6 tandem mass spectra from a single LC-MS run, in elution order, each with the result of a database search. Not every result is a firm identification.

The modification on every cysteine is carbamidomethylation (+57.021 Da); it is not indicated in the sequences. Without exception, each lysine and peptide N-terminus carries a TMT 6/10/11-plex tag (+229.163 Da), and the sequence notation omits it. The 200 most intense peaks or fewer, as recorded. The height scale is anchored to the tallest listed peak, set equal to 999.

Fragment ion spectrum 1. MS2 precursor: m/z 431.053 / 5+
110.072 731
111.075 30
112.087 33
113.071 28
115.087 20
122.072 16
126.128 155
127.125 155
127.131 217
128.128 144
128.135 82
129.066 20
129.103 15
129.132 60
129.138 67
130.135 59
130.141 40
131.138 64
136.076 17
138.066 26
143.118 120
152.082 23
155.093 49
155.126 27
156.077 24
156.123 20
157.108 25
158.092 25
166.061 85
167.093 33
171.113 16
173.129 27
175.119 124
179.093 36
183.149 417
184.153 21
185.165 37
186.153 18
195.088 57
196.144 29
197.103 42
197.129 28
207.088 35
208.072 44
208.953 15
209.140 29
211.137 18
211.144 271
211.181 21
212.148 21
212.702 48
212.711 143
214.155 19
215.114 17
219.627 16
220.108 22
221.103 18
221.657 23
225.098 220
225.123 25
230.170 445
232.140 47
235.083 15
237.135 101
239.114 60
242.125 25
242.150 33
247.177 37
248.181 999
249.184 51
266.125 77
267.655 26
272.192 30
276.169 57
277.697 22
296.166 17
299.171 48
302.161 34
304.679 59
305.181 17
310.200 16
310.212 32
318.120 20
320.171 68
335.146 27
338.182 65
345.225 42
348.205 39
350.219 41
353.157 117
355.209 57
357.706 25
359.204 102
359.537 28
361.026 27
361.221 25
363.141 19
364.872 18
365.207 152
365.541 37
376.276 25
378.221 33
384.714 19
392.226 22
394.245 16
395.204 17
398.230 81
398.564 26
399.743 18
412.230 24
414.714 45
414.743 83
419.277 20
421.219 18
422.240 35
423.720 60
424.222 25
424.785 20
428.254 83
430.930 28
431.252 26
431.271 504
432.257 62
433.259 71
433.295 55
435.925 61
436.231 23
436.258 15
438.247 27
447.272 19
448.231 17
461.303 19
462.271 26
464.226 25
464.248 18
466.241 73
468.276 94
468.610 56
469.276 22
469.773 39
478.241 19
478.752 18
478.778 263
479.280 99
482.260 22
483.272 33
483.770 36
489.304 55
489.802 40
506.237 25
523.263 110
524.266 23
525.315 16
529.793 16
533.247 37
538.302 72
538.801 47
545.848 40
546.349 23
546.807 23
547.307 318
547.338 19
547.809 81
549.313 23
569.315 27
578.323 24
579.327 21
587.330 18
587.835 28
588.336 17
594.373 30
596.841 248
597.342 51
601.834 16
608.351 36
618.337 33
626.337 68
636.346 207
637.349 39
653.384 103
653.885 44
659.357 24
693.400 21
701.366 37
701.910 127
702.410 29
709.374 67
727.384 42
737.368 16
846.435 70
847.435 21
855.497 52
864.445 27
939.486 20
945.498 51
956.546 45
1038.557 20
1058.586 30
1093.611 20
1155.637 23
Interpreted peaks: 175.119 = y1 +R; 608.351 = y8^2; 468.276 = b2 +HT; 348.205 = b4^2 +LN; 412.230 = b5^2 +Q; 157.108 = y1-H2O; 158.092 = y1-NH3; 110.072 = immonium H; 112.087 = immonium R-NH3; 230.170 = intact tag; 126.128 = tag reporter; 127.125 = tag reporter; 127.131 = tag reporter; 128.128 = tag reporter; 128.135 = tag reporter; 129.132 = tag reporter; 129.138 = tag reporter; 130.135 = tag reporter; 130.141 = tag reporter; 131.138 = tag reporter; 111.075 = immonium H isotope; 469.276 = b2 isotope
Call: HTLNQIDSVKVWPR
Confidence in the match: 80%
Could also be: anything else - 20%

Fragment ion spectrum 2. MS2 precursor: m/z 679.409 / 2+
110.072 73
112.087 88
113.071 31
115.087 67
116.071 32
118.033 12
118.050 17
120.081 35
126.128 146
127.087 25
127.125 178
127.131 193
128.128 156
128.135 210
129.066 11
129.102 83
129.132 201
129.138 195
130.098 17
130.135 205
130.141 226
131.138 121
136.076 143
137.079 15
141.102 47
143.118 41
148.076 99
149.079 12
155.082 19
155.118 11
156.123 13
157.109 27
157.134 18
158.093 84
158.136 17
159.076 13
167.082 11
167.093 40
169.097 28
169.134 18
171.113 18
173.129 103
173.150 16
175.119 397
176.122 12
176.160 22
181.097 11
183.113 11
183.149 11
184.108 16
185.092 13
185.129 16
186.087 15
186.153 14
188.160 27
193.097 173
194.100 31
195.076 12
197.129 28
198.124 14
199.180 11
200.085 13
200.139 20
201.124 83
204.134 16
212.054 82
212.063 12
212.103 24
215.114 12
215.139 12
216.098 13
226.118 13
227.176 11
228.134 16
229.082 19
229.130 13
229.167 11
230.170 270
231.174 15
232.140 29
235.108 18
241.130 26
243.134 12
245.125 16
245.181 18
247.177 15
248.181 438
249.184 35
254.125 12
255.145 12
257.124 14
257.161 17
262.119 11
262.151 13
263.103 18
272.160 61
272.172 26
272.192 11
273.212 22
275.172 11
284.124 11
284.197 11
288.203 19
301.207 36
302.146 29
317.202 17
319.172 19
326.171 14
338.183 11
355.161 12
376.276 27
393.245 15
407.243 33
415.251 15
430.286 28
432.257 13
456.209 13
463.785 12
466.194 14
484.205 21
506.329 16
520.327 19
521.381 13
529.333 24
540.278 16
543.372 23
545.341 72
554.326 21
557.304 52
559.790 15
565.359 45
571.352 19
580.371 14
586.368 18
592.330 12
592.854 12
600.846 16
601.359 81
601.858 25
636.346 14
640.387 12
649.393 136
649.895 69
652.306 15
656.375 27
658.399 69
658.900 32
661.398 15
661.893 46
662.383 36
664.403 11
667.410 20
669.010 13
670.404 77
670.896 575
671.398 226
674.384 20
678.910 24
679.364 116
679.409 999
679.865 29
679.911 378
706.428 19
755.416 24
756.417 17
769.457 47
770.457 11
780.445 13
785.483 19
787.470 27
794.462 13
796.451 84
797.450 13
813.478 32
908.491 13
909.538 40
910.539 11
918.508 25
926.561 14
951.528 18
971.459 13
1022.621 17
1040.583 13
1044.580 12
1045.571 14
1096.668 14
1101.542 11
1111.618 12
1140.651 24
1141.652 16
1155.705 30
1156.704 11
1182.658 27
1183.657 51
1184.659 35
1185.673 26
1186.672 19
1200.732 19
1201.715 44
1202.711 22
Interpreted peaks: 175.119 = y1 +R; 262.151 = y2 +S; 319.172 = y3 +G; 432.257 = y4 +L; 545.341 = y5 +L; 674.384 = y6 +E; 787.470 = y7 +L; 301.207 = b1 +A; 415.251 = b2 +N; 571.352 = b3 +R; 813.478 = b5 +LE; 407.243 = b5^2; 926.561 = b6 +L; 463.785 = b6^2; 520.327 = b7^2 +L; 1096.668 = b8 +G; 157.109 = y1-H2O; 158.093 = y1-NH3; 245.125 = y2-NH3; 302.146 = y3-NH3; 656.375 = y6-H2O; 769.457 = y7-H2O; 1040.583 = y9-NH3; 554.326 = b3-NH3; 667.410 = b4-NH3; 796.451 = b5-NH3; 909.538 = b6-NH3; 1022.621 = b7-NH3; 273.212 = a1; 785.483 = a5; 670.404 = parent-H2O^2; 670.896 = parent-NH3^2; 679.409 = parent^2; 284.197 = int LLG; 112.087 = immonium R-NH3; 230.170 = intact tag; 126.128 = tag reporter; 127.125 = tag reporter; 127.131 = tag reporter; 128.128 = tag reporter; 128.135 = tag reporter; 129.132 = tag reporter; 129.138 = tag reporter; 130.135 = tag reporter; 130.141 = tag reporter; 131.138 = tag reporter; 176.122 = y1 isotope; 231.174 = intact tag isotope; 671.398 = parent-NH3^2 isotope; 679.911 = parent^2 isotope; 770.457 = y7-H2O isotope; 797.450 = b5-NH3 isotope; 910.539 = b6-NH3 isotope
Call: ANRLELLGSR
Confidence in the match: 99%
Theoretical neutral mass: 1356.8040 Da

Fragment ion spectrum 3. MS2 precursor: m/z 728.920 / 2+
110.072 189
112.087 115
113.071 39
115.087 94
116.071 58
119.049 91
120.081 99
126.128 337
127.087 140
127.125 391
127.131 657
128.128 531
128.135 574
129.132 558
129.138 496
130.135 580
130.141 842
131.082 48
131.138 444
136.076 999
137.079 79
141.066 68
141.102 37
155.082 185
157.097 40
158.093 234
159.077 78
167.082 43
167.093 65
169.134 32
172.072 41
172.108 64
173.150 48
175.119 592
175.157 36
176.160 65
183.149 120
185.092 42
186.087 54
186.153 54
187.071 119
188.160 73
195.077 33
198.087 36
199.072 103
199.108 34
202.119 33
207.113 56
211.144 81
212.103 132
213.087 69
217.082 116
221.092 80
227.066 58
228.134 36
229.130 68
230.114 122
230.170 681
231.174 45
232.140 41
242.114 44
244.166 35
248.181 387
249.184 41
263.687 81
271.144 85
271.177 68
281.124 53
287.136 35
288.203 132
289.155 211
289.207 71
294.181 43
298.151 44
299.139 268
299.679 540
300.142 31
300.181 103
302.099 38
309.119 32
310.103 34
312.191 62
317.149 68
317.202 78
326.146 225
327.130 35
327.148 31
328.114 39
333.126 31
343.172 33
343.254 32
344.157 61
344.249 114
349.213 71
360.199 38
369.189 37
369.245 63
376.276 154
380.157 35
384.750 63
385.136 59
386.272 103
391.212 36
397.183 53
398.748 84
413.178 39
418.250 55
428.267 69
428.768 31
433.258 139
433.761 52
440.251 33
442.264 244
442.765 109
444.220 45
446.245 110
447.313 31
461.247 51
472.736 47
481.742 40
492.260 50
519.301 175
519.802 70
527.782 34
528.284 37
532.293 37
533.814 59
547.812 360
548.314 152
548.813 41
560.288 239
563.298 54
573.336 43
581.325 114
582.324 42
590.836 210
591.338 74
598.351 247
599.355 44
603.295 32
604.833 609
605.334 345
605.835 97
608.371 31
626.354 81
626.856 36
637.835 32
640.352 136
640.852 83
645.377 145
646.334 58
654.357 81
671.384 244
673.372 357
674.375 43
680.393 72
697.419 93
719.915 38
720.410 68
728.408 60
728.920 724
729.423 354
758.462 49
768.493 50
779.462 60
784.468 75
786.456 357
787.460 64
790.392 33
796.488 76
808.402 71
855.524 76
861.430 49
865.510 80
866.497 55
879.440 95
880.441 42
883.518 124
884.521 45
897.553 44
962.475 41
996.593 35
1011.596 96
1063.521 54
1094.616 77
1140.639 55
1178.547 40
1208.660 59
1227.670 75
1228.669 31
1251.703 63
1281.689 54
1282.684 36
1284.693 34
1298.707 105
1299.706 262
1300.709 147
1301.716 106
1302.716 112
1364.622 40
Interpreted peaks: 175.119 = y1 +R; 232.140 = y2 +G; 360.199 = y3 +Q; 461.247 = y4 +T; 671.384 = y6 +PI; 784.468 = y7 +L; 897.553 = y8 +L; 1011.596 = y9 +N; 1140.639 = y10 +E; 317.202 = b1 +S; 446.245 = b2 +E; 560.288 = b3 +N; 673.372 = b4 +L; 786.456 = b5 +L; 996.593 = b7 +PI; 158.093 = y1-NH3; 343.172 = y3-NH3; 444.220 = y4-NH3; 654.357 = y6-NH3; 418.250 = a2; 532.293 = a3; 645.377 = a4; 758.462 = a5; 719.915 = parent-H2O^2; 720.410 = parent-NH3^2; 728.920 = parent^2; 287.136 = int TQG; 294.181 = int PIT-H2O; 312.191 = int PIT; 440.251 = int PITQ; 112.087 = immonium R-NH3; 230.170 = intact tag; 126.128 = tag reporter; 127.125 = tag reporter; 127.131 = tag reporter; 128.128 = tag reporter; 128.135 = tag reporter; 129.132 = tag reporter; 129.138 = tag reporter; 130.135 = tag reporter; 130.141 = tag reporter; 131.138 = tag reporter; 231.174 = intact tag isotope; 674.375 = b4 isotope; 729.423 = parent^2 isotope; 787.460 = b5 isotope
Call: SENLLPITQGR
Confidence in the match: 99%
Theoretical neutral mass: 1455.8248 Da

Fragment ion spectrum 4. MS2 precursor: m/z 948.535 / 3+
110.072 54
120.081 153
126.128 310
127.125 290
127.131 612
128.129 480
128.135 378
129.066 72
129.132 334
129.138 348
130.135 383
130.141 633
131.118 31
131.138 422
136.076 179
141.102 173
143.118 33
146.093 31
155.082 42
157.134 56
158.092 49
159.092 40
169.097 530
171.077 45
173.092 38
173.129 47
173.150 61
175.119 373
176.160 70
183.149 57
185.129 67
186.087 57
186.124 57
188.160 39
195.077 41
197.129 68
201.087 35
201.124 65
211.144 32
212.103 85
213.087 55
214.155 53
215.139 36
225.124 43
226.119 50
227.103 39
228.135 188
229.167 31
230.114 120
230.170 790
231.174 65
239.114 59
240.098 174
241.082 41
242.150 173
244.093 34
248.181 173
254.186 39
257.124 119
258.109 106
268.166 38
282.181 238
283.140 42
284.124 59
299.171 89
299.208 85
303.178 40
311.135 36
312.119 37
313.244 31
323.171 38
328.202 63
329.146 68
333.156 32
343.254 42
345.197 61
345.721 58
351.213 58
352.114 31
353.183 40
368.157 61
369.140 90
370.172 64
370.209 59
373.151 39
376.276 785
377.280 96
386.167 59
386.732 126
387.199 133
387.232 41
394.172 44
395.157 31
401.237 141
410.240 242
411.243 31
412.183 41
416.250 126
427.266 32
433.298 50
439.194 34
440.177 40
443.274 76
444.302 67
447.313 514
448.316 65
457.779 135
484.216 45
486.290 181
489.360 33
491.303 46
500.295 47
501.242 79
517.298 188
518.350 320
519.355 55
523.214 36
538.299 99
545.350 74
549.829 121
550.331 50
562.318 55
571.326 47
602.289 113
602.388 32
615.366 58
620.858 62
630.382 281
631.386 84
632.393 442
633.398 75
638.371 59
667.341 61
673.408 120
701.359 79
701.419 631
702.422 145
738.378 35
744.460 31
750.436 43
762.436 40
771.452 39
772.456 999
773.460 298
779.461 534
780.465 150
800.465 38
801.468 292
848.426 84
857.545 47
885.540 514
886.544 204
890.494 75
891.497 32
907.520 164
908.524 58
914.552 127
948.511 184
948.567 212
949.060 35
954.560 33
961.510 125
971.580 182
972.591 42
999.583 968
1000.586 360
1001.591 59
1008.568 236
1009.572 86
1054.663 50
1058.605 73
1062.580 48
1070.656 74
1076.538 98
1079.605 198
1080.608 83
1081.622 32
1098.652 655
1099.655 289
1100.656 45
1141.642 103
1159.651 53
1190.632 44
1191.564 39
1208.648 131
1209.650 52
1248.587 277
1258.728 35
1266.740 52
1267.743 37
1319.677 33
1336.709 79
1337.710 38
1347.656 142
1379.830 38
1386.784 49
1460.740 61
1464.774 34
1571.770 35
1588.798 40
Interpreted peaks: 376.276 = y1 +K; 447.313 = y2 +A; 518.350 = y3 +A; 632.393 = y4 +N; 779.461 = y5 +F; 907.520 = y6 +Q; 1008.568 = y7 +T; 1079.605 = y8 +A; 1208.648 = y9 +E; 1336.709 = y10 +Q; 1464.774 = y11 +Q; 416.250 = b1 +W; 517.298 = b2 +T; 630.382 = b3 +L; 701.419 = b4 +A; 772.456 = b5 +A; 885.540 = b6 +L; 999.583 = b7 +N; 1098.652 = b8 +V; 1266.740 = b10 +PA; 1379.830 = b11 +L; 615.366 = y4-NH3; 762.436 = y5-NH3; 890.494 = y6-NH3; 1062.580 = y8-NH3; 1190.632 = y9-H2O; 1319.677 = y10-NH3; 602.388 = a3; 744.460 = a5; 857.545 = a6; 1070.656 = a8; 141.102 = int PA-CO; 155.082 = int AT-H2O; 157.134 = int LA-CO; 158.092 = int NA-CO; 169.097 = int PA; 173.092 = int AT; 185.129 = int LA; 186.087 = int NA; 197.129 = int VP; 201.087 = int EA; 212.103 = int TQ-H2O; 214.155 = int LQ-CO; 215.139 = int TL; 228.135 = int LN; 230.114 = int TQ; 240.098 = int QE-H2O; 242.150 = int LQ; 257.124 = int QQ; 258.109 = int QE; 268.166 = int VPA; 282.181 = int PAL; 299.171 = int ALN; 311.135 = int QEA-H2O; 329.146 = int QEA; 333.156 = int FNA; 368.157 = int QQE-H2O; 370.209 = int LQQ; 386.167 = int QQE; 410.240 = int PALQ; 538.299 = int PALQQ; 667.341 = int PALQQE; 120.081 = immonium F; 159.092 = immonium W; 230.170 = intact tag; 126.128 = tag reporter; 127.125 = tag reporter; 127.131 = tag reporter; 128.129 = tag reporter; 128.135 = tag reporter; 129.132 = tag reporter; 129.138 = tag reporter; 130.135 = tag reporter; 130.141 = tag reporter; 131.138 = tag reporter; 231.174 = intact tag isotope; 377.280 = y1 isotope; 411.243 = int PALQ isotope; 448.316 = y2 isotope; 519.355 = y3 isotope; 631.386 = b3 isotope; 633.398 = y4 isotope; 702.422 = b4 isotope; 773.460 = b5 isotope; 780.465 = y5 isotope; 886.544 = b6 isotope; 891.497 = y6-NH3 isotope; 908.524 = y6 isotope; 1000.586 = b7 isotope; 1001.591 = b7 2nd isotope; 1009.572 = y7 isotope; 1080.608 = y8 isotope; 1099.655 = b8 isotope; 1100.656 = b8 2nd isotope; 1209.650 = y9 isotope; 1267.743 = b10 isotope; 1337.710 = y10 isotope
Call: WTLAALNVPALQQEATQFNAAK
Confidence in the match: 99%
Theoretical neutral mass: 2842.5747 Da
Further peaks fit a co-eluting peptide: TLTQQLGSTVQLVGDDLFVTNPDR (3+), giving 175.119 = y1; 387.199 = y3; 444.302 = b2; 501.242 = y4; 545.350 = b3; 602.289 = y5; 673.408 = b4; 701.359 = y6; 801.468 = b5; 848.426 = y7; 914.552 = b6; 961.510 = y8; 1058.605 = b8; 1076.538 = y9; 1159.651 = b9; 1191.564 = y10; 1248.587 = y11; 1258.728 = b10; 1347.656 = y12; 1386.784 = b11; 1460.740 = y13; 1588.798 = y14

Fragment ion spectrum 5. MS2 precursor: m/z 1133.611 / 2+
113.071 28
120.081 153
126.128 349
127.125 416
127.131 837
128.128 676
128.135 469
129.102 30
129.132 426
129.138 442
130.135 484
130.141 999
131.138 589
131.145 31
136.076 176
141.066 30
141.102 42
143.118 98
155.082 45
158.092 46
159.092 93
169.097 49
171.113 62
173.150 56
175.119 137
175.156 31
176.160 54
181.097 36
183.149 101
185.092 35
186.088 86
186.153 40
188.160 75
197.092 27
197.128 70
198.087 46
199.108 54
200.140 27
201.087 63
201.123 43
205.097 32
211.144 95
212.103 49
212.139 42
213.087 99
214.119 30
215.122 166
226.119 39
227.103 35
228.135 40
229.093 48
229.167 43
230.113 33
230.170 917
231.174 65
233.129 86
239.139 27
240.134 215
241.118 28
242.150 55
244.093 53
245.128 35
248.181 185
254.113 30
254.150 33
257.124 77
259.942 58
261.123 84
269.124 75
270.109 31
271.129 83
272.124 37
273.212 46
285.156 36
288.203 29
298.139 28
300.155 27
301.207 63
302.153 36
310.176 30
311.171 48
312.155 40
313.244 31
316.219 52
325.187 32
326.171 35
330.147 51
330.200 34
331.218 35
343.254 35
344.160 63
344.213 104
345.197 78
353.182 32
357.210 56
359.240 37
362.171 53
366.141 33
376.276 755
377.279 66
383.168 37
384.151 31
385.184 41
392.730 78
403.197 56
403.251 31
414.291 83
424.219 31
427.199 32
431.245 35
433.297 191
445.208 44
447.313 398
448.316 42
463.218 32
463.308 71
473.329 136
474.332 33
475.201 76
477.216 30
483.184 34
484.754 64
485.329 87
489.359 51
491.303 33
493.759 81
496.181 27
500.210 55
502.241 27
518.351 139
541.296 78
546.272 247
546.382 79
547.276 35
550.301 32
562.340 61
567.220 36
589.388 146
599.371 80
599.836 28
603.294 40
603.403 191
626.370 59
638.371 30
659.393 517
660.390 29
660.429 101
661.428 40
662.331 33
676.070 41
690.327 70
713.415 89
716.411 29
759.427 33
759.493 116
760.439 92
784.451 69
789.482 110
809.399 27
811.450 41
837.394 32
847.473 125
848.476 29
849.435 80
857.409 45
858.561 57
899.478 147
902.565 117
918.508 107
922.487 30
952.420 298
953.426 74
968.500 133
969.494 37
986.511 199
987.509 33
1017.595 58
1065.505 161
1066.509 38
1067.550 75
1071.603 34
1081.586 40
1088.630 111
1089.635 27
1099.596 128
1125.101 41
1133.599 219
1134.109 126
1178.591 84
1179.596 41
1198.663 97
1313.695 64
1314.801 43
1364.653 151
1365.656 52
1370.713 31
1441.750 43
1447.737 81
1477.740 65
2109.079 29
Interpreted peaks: 376.276 = y1 +K; 447.313 = y2 +A; 546.382 = y3 +V; 603.403 = y4 +G; 789.482 = y5 +W; 902.565 = y6 +L; 1017.595 = y7 +D; 1088.630 = y8 +A; 1314.801 = y10 +LI; 344.213 = b1 +N; 431.245 = b2 +S; 546.272 = b3 +D; 603.294 = b4 +G; 690.327 = b5 +S; 837.394 = b6 +F; 952.420 = b7 +D; 1065.505 = b8 +L; 1178.591 = b9 +I; 1364.653 = b11 +AD; 1477.740 = b12 +L; 1071.603 = y8-NH3; 316.219 = a1; 403.251 = a2; 662.331 = a5; 809.399 = a6; 1125.101 = parent-NH3^2; 228.135 = int GVA; 300.155 = int IAD; 463.218 = int SFDL; 120.081 = immonium F; 159.092 = immonium W; 230.170 = intact tag; 126.128 = tag reporter; 127.125 = tag reporter; 127.131 = tag reporter; 128.128 = tag reporter; 128.135 = tag reporter; 129.132 = tag reporter; 129.138 = tag reporter; 130.135 = tag reporter; 130.141 = tag reporter; 131.138 = tag reporter; 131.145 = tag reporter; 231.174 = intact tag isotope; 377.279 = y1 isotope; 448.316 = y2 isotope; 547.276 = b3 isotope; 953.426 = b7 isotope; 1066.509 = b8 isotope; 1089.635 = y8 isotope; 1179.596 = b9 isotope; 1365.656 = b11 isotope
Call: NSDGSFDLIADLWGVAK
Confidence in the match: 99%
Theoretical neutral mass: 2265.2047 Da

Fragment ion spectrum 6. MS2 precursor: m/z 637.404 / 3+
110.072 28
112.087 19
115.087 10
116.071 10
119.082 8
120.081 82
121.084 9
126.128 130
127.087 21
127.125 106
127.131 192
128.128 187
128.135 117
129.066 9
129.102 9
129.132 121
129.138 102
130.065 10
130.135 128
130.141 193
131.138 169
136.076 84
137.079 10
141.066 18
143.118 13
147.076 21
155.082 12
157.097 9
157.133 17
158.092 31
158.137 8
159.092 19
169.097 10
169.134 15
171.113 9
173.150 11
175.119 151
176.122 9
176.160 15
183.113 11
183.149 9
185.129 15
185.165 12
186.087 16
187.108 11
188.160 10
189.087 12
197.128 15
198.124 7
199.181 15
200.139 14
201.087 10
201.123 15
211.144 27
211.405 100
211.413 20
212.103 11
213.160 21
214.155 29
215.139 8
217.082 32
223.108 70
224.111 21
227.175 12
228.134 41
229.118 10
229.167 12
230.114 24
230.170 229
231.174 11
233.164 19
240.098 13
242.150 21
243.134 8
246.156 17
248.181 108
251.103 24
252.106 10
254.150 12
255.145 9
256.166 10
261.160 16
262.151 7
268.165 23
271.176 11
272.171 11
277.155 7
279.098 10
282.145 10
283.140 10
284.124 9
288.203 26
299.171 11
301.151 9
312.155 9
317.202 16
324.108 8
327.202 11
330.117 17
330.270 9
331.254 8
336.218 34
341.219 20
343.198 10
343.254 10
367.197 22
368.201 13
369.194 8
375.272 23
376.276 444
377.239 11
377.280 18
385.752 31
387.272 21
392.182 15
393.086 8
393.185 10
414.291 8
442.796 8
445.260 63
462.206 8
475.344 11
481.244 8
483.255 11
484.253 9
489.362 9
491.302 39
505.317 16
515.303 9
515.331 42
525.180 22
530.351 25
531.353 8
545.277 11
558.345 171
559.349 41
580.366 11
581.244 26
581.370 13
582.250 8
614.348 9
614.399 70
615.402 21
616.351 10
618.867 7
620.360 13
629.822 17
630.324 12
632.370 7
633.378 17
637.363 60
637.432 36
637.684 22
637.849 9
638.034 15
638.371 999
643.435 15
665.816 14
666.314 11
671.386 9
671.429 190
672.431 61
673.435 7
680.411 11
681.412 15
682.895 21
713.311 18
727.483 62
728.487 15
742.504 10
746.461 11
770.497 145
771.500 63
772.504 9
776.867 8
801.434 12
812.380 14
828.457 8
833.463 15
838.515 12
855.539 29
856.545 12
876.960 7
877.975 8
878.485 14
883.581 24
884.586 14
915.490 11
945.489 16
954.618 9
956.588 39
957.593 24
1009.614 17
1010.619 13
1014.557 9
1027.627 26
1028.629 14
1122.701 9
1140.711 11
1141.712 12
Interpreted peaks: 175.119 = y1 +R; 288.203 = y2 +L; 387.272 = y3 +V; 515.331 = y4 +Q; 614.399 = y5 +V; 727.483 = y6 +L; 855.539 = y7 +Q; 956.588 = y8 +T; 1027.627 = y9 +A; 1140.711 = y10 +L; 317.202 = b1 +S; 445.260 = b2 +Q; 558.345 = b3 +L; 671.429 = b4 +L; 770.497 = b5 +V; 883.581 = b6 +L; 954.618 = b7 +A; 158.092 = y1-NH3; 271.176 = y2-NH3; 838.515 = y7-NH3; 1009.614 = y9-H2O; 1122.701 = y10-H2O; 530.351 = a3; 643.435 = a4; 742.504 = a5; 283.140 = int ATQ-H2O; 301.151 = int ATQ; 327.202 = int VQV; 341.219 = int QLV; 343.198 = int TQL; 112.087 = immonium R-NH3; 230.170 = intact tag; 126.128 = tag reporter; 127.125 = tag reporter; 127.131 = tag reporter; 128.128 = tag reporter; 128.135 = tag reporter; 129.132 = tag reporter; 129.138 = tag reporter; 130.135 = tag reporter; 130.141 = tag reporter; 131.138 = tag reporter; 176.122 = y1 isotope; 231.174 = intact tag isotope; 531.353 = a3 isotope; 559.349 = b3 isotope; 615.402 = y5 isotope; 672.431 = b4 isotope; 673.435 = b4 2nd isotope; 728.487 = y6 isotope; 771.500 = b5 isotope; 772.504 = b5 2nd isotope; 856.545 = y7 isotope; 884.586 = b6 isotope; 957.593 = y8 isotope; 1010.619 = y9-H2O isotope; 1028.629 = y9 isotope; 1141.712 = y10 isotope
Call: SQLLVLATQLVQVLR
Confidence in the match: 99%
Theoretical neutral mass: 1909.1927 Da

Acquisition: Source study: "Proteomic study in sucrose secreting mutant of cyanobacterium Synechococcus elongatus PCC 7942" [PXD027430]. The material is from Synechococcus elongatus PCC 7942 = FACHB-805. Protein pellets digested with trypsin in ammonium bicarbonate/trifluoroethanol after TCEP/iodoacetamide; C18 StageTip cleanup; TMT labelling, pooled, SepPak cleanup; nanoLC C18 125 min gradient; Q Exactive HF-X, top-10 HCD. Sample conditions: strain: PCC 7942. The sample was digested using trypsin.